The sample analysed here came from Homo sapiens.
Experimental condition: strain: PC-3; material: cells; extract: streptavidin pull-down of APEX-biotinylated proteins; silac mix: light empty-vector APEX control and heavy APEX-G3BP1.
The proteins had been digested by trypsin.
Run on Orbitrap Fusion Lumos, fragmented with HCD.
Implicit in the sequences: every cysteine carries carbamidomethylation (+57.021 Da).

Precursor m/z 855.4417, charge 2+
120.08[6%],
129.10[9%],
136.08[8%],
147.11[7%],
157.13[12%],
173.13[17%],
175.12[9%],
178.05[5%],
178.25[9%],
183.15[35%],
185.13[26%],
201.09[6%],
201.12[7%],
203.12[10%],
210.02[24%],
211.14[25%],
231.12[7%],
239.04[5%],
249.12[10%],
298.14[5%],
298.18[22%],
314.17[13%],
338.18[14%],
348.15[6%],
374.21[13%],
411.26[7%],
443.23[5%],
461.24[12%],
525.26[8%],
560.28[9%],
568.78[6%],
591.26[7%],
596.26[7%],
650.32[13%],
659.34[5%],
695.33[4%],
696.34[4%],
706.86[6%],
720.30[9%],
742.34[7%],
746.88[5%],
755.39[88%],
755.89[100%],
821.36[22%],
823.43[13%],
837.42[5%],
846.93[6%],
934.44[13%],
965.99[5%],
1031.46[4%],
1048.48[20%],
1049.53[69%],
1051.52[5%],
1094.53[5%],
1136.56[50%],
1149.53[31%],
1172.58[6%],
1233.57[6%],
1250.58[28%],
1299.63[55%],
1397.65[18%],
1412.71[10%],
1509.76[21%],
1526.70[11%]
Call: SLPIYSPEKVEEYR 99%
Mods: none
Backbone bonds with an ion: 10 of 13
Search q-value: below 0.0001
Protein's organism: Homo sapiens
Ions assigned:
120.08[6%] = ?,
129.10[9%] = ?,
136.08[8%] = imm. Y,
147.11[7%] = ?,
157.13[12%] = ?,
173.13[17%] = a2,
175.12[9%] = y1,
178.05[5%] = ?,
178.25[9%] = ?,
183.15[35%] = internal LP-28,
185.13[26%] = ?,
201.09[6%] = ?,
201.12[7%] = b2,
203.12[10%] = ?,
210.02[24%] = ?,
211.14[25%] = internal LP,
231.12[7%] = ?,
239.04[5%] = ?,
249.12[10%] = ?,
298.14[5%] = ?,
298.18[22%] = b3,
314.17[13%] = ?,
338.18[14%] = y2,
348.15[6%] = internal YSP,
374.21[13%] = internal PIY,
411.26[7%] = b4,
443.23[5%] = ?,
461.24[12%] = internal PIYS,
525.26[8%] = y8(2+),
560.28[9%] = ?,
568.78[6%] = y9(2+),
591.26[7%] = ?,
596.26[7%] = y4,
650.32[13%] = y10(2+),
659.34[5%] = ?,
695.33[4%] = y5,
696.34[4%] = ?,
706.86[6%] = y11(2+),
720.30[9%] = ?,
742.34[7%] = ?,
746.88[5%] = y12-17(2+),
755.39[88%] = y12(2+),
755.89[100%] = y12(2+) 13C,
821.36[22%] = ?,
823.43[13%] = y6,
837.42[5%] = ?,
846.93[6%] = prec-17(2+),
934.44[13%] = ?,
965.99[5%] = ?,
1031.46[4%] = ?,
1048.48[20%] = ?,
1049.53[69%] = y8,
1051.52[5%] = ?,
1094.53[5%] = ?,
1136.56[50%] = y9,
1149.53[31%] = ?,
1172.58[6%] = ?,
1233.57[6%] = ?,
1250.58[28%] = ?,
1299.63[55%] = y10,
1397.65[18%] = ?,
1412.71[10%] = y11,
1509.76[21%] = y12,
1526.70[11%] = ?